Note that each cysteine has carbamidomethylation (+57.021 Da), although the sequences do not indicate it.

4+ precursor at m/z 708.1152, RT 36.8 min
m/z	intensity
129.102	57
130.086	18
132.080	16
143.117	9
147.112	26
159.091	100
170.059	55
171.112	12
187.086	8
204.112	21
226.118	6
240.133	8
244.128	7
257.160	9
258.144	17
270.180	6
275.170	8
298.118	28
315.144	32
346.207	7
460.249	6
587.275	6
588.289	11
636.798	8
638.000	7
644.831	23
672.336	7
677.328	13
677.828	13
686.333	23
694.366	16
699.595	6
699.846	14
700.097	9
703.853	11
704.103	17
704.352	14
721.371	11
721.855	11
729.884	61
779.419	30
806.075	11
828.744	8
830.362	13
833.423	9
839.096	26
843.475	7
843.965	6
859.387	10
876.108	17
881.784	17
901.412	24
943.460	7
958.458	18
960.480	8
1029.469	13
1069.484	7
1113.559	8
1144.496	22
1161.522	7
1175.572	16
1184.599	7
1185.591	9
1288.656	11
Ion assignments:
ion	m/z
y1 +K	147.112
y2 +Q	275.170
y3 +A	346.207
y4 +N	460.249
y8	960.480
y10 +SQ	1175.572
y10 2+	588.289
y11 +L	1288.656
y11 2+	644.831
y12 2+ +V	694.366
y13 2+ +A	729.884
y14 2+ +V	779.419
y21 3+	806.075
y22 3+ +V	839.096
y23 3+ +Q	881.784
b2 +WQ	315.144
b7	901.412
b8 +Q	1029.469
b9 +D	1144.496
b10 2+ +K	636.798
b11 2+ +V	686.333
b12 2+ +A	721.855
b20 2+	1185.591
b21 3+ +N	828.744
y1-H2O	129.102
y1-NH3	130.086
y2-H2O	257.160
y2-NH3	258.144
y8-NH3	943.460
y13-NH3 2+	721.371
b2-NH3	298.118
b11-H2O 2+	677.328
p-NH3 4+	703.853
internal VA-CO	143.117
internal VA	171.112
internal DK	244.128
internal VAV	270.180
imm. W	159.091
b11-H2O 2+ iso1	677.828
p-NH3 4+ iso1	704.103
p-NH3 4+ iso2	704.352
Possible identities:
* WQVSREDQDKVAVLSQNRTENAQK	firm
Formula: C118H193N39O42
Precursor error: +5.4 ppm
Explained intensity: 74%
Bonds covered: 16 of 23
Protein: Acetyl-CoA acetyltransferase, cytosolic (ACAT2, Q9BWD1)
Location: 171-194
Neutral mass: 2828.432 Da
Stretches of unproven order: S4-D7, S15-Q16, N17-E20

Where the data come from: organism=Homo sapiens. Experimental condition: clinical group: histologically normal; time: fetal; material: liver; extract: basic reversed-phase peptide fractionation; method: basic reversed-phase fractionation, LTQ Orbitrap Elite; fraction: 02. Proteolysis was carried out with trypsin. The technique used to fragment the peptides was HCD.